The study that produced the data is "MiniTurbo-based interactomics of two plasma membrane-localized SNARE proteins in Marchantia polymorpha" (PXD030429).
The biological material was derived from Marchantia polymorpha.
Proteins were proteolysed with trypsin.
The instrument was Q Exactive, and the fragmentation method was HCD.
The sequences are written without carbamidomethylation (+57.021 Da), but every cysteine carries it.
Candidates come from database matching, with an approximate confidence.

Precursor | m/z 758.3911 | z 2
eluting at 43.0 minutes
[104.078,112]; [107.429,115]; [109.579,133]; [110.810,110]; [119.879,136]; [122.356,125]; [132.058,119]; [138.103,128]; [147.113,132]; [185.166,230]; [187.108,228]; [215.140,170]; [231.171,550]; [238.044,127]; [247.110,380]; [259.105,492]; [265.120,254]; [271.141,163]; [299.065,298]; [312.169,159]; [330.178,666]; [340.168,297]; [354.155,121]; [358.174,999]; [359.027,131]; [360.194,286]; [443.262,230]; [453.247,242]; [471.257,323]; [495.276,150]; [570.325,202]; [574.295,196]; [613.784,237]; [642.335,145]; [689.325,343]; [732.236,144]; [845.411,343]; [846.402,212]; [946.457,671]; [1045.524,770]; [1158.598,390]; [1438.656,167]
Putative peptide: SGGGVIVTGVDGGGNAAK (confidence 90%)
Formula: C62H106N20O24; Bonds covered: 8 of 17; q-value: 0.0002; Species: Marchantia polymorpha
Interpreted peaks: 147.113 -> y1 +K, 574.295 -> y7, 689.325 -> y8 +D, 845.411 -> y10 +GV, 946.457 -> y11 +T, 1045.524 -> y12 +V, 1158.598 -> y13 +I, 259.105 -> b4, 358.174 -> b5 +V, 471.257 -> b6 +I, 570.325 -> b7 +V, 453.247 -> b6-H2O, 330.178 -> a5, 443.262 -> a6, 271.141 -> GGGV internal